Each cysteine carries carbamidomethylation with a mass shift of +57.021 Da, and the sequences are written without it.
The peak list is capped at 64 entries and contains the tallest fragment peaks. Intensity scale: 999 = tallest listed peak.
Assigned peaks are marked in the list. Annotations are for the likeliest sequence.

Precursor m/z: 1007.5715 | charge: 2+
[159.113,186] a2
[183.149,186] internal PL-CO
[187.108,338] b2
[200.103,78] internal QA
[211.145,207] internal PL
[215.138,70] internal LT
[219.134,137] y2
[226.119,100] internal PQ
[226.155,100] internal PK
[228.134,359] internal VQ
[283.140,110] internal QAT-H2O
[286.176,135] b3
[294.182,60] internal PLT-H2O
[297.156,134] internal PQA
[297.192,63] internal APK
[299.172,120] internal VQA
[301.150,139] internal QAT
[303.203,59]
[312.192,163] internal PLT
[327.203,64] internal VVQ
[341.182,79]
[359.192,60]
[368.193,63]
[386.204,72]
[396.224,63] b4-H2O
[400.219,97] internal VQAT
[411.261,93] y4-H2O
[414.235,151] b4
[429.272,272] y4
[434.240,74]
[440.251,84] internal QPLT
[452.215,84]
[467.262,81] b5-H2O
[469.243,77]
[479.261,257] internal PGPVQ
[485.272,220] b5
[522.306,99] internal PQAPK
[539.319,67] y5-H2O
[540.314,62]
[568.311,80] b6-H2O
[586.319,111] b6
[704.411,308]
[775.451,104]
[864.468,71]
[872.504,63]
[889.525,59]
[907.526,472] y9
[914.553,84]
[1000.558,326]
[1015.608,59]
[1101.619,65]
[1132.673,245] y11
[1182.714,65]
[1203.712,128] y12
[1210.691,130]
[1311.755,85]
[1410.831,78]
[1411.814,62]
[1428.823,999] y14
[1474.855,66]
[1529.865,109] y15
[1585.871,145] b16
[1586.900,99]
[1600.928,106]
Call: SVVQATPQAPKPGPVQPLTV [0.99]
Chemical formula: C91H152N24O27; Monoisotopic mass: 2013.1259 Da; Mass error: +1.3 ppm; Matched intensity: 73%; Bonds covered: 10 of 19; Protein match: MHC class II regulatory factor RFX1 (RFX1, P22670); Measured neutral mass: 2013.128 Da; Order not shown by the fragments: S1-V2, P7-Q8, P10-K11, P12-Q16, P17-L18, T19-V20

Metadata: The material is from Homo sapiens. Recorded for this sample: clinical group: histologically normal; time: adult; material: monocytes; extract: basic reversed-phase peptide fractionation; method: basic reversed-phase fractionation, LTQ Orbitrap Elite; fraction: 14. Fragmentation: HCD.